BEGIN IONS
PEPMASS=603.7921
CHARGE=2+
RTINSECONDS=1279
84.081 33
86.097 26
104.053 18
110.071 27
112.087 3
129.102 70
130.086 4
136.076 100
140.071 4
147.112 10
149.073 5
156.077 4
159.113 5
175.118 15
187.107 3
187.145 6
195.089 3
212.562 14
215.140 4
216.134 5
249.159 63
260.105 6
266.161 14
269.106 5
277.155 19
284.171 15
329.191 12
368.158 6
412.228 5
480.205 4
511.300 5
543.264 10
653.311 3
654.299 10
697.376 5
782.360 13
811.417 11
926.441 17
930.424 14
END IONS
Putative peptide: YLMQQGAMHK
Estimated probability: 0.90
Modified residues: none | Monoisotopic mass: 1205.5685 Da | Mass error: +0.9 ppm | Explained intensity: 77% | Cleavages seen: 4 of 9 | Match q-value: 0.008 | Observed mass: 1205.570 Da | Stretches of unproven order: Y1-L2, M3-Q5, G6-M8
Identified fragments: {"84.081": "immonium K-NH3", "86.097": "immonium L/I", "104.053": "immonium M", "110.071": "immonium H", "129.102": "y_1-H2O", "130.086": "y_1-NH3", "136.076": "immonium Y", "147.112": "y_1", "249.159": "a_2", "260.105": "MQ internal", "266.161": "y_2-H2O", "269.106": "MH internal", "277.155": "b_2", "284.171": "y_2", "543.264": "y_5", "654.299": "y_6-NH3", "782.360": "y_7-NH3", "930.424": "y_8"}

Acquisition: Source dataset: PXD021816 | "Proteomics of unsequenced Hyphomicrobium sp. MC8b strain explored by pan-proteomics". organism=Hyphomicrobium sp. MC8b. Sample conditions: strain: MC8b; material: cells; medium: mineral minimal medium; time: exponential phase; genome: PRJEB40967. Protease for the digest: trypsin. Mass spectrometer used: Q Exactive HF.